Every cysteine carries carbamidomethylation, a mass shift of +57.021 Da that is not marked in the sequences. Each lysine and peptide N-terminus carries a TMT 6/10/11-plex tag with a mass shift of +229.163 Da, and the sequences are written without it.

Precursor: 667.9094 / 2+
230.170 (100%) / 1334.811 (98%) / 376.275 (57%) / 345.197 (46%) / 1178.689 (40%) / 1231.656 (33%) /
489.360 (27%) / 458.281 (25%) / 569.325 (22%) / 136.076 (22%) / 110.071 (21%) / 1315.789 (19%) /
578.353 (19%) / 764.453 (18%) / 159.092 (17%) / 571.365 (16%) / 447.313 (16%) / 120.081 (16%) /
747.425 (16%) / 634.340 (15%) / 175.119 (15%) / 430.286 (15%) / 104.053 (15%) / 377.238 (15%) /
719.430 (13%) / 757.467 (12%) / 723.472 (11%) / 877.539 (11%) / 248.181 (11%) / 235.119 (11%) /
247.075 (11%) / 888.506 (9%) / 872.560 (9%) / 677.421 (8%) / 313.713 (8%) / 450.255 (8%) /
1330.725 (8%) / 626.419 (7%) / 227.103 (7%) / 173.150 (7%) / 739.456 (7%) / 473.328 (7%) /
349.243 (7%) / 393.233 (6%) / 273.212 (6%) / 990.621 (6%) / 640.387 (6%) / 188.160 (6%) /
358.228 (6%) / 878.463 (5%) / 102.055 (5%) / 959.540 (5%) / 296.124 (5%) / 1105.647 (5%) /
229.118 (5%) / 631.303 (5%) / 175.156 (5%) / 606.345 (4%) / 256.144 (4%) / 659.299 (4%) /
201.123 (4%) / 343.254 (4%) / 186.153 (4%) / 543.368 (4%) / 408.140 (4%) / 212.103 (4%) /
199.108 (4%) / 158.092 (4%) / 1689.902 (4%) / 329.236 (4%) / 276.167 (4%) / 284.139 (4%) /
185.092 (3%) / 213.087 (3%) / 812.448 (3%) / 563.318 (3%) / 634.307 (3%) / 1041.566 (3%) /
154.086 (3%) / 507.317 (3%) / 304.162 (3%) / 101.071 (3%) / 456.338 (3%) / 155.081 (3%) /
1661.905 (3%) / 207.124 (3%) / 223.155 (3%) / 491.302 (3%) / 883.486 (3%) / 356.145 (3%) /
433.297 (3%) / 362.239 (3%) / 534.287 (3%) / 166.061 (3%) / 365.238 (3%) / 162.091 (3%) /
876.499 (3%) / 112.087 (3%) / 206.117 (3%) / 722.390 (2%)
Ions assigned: 376.275: y1 | 447.313: y2 | 578.353: y3 | 677.421: y4 | 764.453: y5 | 877.539: y6 | 990.621: y7 | 345.197: b1 | 458.281: b2 | 571.365: b3 | 757.467: b5 | 888.506: b6 | 959.540: b7 | 747.425: y5-NH3 | 640.387: b4-H2O | 739.456: b5-H2O | 430.286: a2 | 543.368: a3 | 1334.811: precursor | 104.053: imm(M) | 230.170: tag ion
Plausible peptides:
#1 DILSVMAK - very strong, 99%
Calculated mass: 1333.8045 Da
Bond coverage: 7 of 7
Species: Homo sapiens

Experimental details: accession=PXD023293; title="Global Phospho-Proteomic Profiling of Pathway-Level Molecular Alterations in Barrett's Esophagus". Origin (species): Homo sapiens. The sample: material: esophageal biopsy; multiplexed: Barrett's esophagus, paired adjacent normal and non-Barrett's control biopsies. Proteolytic enzyme: trypsin. The measurements were made on Q Exactive HF-X. Processing: isotope clusters collapsed and converted to charge 1; other peaks left as measured.